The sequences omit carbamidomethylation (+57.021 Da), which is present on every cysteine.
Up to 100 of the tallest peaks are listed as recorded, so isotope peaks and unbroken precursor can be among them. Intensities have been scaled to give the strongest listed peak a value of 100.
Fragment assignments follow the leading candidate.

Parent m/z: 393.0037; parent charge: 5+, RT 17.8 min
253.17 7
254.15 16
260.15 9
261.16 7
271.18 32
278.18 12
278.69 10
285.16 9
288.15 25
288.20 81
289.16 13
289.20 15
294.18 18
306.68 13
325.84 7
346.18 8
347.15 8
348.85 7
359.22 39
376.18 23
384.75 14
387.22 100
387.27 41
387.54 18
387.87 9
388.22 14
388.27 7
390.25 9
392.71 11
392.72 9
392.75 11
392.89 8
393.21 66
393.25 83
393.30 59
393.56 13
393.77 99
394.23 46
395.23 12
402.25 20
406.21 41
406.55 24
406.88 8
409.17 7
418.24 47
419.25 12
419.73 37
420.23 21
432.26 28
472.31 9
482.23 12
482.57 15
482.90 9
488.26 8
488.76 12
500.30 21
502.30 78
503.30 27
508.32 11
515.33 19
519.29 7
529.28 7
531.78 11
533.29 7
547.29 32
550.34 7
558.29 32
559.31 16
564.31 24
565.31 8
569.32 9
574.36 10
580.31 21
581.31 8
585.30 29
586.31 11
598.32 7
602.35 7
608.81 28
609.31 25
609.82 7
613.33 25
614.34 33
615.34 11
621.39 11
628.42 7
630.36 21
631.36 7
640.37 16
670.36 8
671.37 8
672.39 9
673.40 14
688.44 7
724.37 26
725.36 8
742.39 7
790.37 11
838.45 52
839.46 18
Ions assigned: 432.26 is y4; 569.32 is y5; 285.16 is y5 2+; 670.36 is y6; 838.45 is y8; 419.73 is y8 2+; 488.26 is y9 2+; 325.84 is y9 3+; 531.78 is y10 2+; 580.31 is y11 2+; 608.81 is y12 2+; 406.21 is y12 3+; 288.15 is b2; 387.22 is b3; 500.30 is b4; 614.34 is b5; 724.37 is y7-NH3; 260.15 is a2; 359.22 is a3; 472.31 is a4; 406.55 is y12 3+ M+1; 406.88 is y12 3+ M+2; 420.23 is y8 2+ M+1; 609.31 is y12 2+ M+1; 609.82 is y12 2+ M+2; 615.34 is b5 M+1; 725.36 is y7-NH3 M+1; 839.46 is y8 M+1
Top hit: RMVINMGPSHPATHGTVR, probability 99%
Chemical formula: C82H137N29O23S2; Precursor error: -3.2 ppm; Cleavages seen: 12 of 17; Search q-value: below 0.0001; Protein match: NADH-quinone oxidoreductase subunit D (nuoD, Q1D8S7); Location: 31-48
Looks chimeric with: KAAFEQDVLR (3+, m/z 392.88): 271.18 is b3; 288.20 is y2; 387.27 is y3; 418.24 is b4; 502.30 is y4; 547.29 is b5; 630.36 is y5; 790.37 is b7

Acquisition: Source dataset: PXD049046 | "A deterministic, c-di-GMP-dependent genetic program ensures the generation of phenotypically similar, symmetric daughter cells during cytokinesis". The sample was sourced from Myxococcus xanthus. Conditions of this sample: material: cells; treatment: biotin 100 µM and cephalexin 35 µg/ml; time: 4 h; medium: 1% CTT liquid medium; extract: streptavidin enrichment of biotinylated proteins, on-bead tryptic digest. Digest: trypsin. MS2 spectra: HCD, acquired on Orbitrap Exploris 480.